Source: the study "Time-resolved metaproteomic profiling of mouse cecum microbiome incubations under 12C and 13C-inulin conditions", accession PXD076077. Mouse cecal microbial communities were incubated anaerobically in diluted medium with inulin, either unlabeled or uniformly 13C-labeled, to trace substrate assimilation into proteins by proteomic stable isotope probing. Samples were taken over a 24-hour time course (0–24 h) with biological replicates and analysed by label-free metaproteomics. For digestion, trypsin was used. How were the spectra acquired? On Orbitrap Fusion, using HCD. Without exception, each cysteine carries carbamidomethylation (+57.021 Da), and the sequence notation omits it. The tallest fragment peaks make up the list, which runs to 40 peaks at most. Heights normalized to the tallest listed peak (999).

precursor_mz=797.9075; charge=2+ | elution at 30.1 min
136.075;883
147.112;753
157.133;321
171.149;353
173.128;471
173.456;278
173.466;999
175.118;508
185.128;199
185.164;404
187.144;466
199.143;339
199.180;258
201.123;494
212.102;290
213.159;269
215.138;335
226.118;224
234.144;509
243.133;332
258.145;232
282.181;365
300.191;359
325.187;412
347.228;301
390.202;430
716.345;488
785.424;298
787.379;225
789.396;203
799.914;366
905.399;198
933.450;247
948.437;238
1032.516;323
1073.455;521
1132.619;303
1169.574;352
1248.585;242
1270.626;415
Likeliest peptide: NPLTHVDENVELSK
Assignment confidence: 0.99
Not ruled out: none close
Calculated mass: 1593.7999 Da
Mass error: +0.4 ppm
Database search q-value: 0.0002
Order taken from the database: N1-P2, D7-E11
Annotation: 147.112 -> y1 | 234.144 -> y2 | 716.345 -> b13-NH3++ | 1270.626 -> y11 | 325.187 -> b3 | 1169.574 -> y10 | 1032.516 -> y9 | 347.228 -> y3 | 212.102 -> b2 | 933.450 -> y8 | 1248.585 -> b11 | 789.396 -> parent-NH3++